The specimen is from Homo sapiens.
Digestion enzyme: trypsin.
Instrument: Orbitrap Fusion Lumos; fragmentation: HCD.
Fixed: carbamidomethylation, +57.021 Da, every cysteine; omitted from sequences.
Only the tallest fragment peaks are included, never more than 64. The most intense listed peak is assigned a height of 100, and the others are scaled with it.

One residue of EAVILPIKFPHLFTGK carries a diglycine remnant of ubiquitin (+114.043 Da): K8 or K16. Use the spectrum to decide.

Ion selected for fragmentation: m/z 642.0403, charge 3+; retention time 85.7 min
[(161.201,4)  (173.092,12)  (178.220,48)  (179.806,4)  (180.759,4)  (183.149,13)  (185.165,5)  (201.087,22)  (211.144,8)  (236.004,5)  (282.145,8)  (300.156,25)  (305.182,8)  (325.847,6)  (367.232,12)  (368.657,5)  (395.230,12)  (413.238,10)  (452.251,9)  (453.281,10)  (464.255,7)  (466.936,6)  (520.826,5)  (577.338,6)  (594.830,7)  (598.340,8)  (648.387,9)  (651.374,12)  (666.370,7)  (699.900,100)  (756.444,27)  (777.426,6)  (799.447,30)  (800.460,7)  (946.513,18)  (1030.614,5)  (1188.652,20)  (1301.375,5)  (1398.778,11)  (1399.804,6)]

Compatible with y4 at 452.251, y7 at 799.447 and y8 at 946.513: K8. Not compatible: K16. K8 carries the modification: EAVILPIK[+114.0429]FPHLFTGK.

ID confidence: confident
Marked peaks:
  173.092 a2
  183.149 internal LP-CO
  201.087 b2
  211.144 internal LP
  282.145 b3-H2O
  300.156 b3
  305.182 y3
  395.230 b4-H2O
  413.238 b4
  452.251 y4
  453.281 internal PIK[+114.0429]
  594.830 y9 2+
  651.374 y10 2+
  699.900 y11 2+
  756.444 y12 2+
  799.447 y7
  946.513 y8
  1188.652 y9
  1398.778 y11